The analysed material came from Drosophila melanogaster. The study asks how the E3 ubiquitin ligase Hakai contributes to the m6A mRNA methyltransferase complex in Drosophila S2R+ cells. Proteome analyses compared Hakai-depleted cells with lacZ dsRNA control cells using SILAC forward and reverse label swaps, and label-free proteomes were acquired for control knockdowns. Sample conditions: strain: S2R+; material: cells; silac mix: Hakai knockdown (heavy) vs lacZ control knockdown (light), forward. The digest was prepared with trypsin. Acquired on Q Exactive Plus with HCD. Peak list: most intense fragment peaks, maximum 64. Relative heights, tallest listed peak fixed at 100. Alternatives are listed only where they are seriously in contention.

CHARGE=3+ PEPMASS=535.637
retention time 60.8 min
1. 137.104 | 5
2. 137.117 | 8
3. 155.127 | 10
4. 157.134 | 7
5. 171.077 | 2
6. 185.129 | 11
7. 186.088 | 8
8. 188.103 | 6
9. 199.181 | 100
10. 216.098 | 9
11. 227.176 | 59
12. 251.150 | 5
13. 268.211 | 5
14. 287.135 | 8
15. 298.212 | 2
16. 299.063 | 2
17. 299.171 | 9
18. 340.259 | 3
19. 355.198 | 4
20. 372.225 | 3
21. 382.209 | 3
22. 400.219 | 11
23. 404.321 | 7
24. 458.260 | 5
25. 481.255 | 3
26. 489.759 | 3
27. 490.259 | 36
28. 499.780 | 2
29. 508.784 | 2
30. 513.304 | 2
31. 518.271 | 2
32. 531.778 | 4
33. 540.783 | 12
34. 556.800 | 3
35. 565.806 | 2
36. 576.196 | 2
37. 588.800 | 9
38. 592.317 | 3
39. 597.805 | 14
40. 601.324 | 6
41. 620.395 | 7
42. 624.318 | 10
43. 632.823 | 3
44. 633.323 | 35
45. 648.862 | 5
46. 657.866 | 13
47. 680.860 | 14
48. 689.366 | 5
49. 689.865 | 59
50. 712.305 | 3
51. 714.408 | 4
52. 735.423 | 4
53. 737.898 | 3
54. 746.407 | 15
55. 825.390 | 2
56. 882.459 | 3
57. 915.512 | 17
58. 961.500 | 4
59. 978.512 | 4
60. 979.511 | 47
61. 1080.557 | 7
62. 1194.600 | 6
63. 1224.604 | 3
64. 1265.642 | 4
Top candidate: ILIANTPM(ox)DTDK(+8)IK(+8) (99%)
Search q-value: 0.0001; Protein's organism: Drosophila melanogaster
Matched peaks: 155.13 is y_1, 268.21 is y_2, 404.32 is y_3, 620.40 is y_5, 735.42 is y_6, 882.46 is y_7, 979.51 is y_8, 490.26 is y_8++, 1080.56 is y_9, 540.78 is y_9++, 1194.60 is y_10, 597.81 is y_10++, 1265.64 is y_11, 633.32 is y_11++, 689.87 is y_12++, 746.41 is y_13++, 227.18 is b_2, 340.26 is b_3, 137.12 is y_1-H2O, 915.51 is y_8-CH4SO, 961.50 is y_8-H2O, 458.26 is y_8-CH4SO++, 481.26 is y_8-H2O++, 508.78 is y_9-CH4SO++, 531.78 is y_9-H2O++, 565.81 is y_10-CH4SO++, 588.80 is y_10-H2O++, 601.32 is y_11-CH4SO++, 624.32 is y_11-H2O++, 657.87 is y_12-CH4SO++, 680.86 is y_12-H2O++, 714.41 is y_13-CH4SO++, 737.90 is y_13-NH3++, 199.18 is a_2, 157.13 is int(IA-CO), 185.13 is int(IA), 186.09 is int(AN), 188.10 is int(NT-CO), 216.10 is int(NT), 287.14 is int(ANT), 298.21 is int(LIA), 299.17 is int(IAN), 400.22 is int(IANT), 576.20 is int(PM(ox)DTD), 712.31 is int(PM(ox)DTDK(+8))